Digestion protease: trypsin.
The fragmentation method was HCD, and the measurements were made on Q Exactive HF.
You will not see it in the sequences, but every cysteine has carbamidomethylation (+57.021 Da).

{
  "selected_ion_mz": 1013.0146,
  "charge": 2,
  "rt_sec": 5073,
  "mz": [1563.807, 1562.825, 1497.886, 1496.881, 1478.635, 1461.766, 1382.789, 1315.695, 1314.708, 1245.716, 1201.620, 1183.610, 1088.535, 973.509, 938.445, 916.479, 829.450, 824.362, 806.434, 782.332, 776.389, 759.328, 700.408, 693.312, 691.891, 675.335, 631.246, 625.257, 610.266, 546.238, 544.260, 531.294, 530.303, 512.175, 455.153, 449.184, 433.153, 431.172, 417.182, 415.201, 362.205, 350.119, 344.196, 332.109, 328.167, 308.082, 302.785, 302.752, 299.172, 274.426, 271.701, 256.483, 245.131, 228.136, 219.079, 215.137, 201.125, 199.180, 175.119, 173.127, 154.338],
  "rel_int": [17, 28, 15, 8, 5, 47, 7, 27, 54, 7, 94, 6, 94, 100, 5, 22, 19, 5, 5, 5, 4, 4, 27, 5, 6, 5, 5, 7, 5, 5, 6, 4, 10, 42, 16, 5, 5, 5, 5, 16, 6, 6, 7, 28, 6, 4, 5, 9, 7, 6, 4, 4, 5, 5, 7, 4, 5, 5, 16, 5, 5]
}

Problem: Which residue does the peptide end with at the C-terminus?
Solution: Residue: arginine (R).

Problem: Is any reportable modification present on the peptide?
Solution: Negative.

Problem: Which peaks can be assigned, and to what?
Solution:
175.119: y1
530.303: y4
700.408: y6
829.450: y7
916.479: y8
973.509: y9
1088.535: y10
1201.620: y11
1314.708: y12
1461.766: y13
1562.825: y14
219.079: b2
350.119: b3
1183.610: y11-H2O
332.109: b3-H2O
546.238: b5-H2O
693.312: b6-H2O
215.137: int(LT)
228.136: int(LN)
245.131: int(ML)
344.196: int(LTF-H2O)
362.205: int(LTF)

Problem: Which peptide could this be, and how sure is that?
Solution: MSMLTFLLDGSEGLNQIR (prob. 99%)

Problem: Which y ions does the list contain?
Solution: y1, y4, y6, y7, y8, y9, y10, y11, y12, y13 and y14.

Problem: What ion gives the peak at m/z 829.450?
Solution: The annotation at m/z 829.450 is y7, which stands for the last 7 residues (EGLNQIR), charge 1+.

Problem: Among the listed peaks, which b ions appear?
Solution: b2 and b3.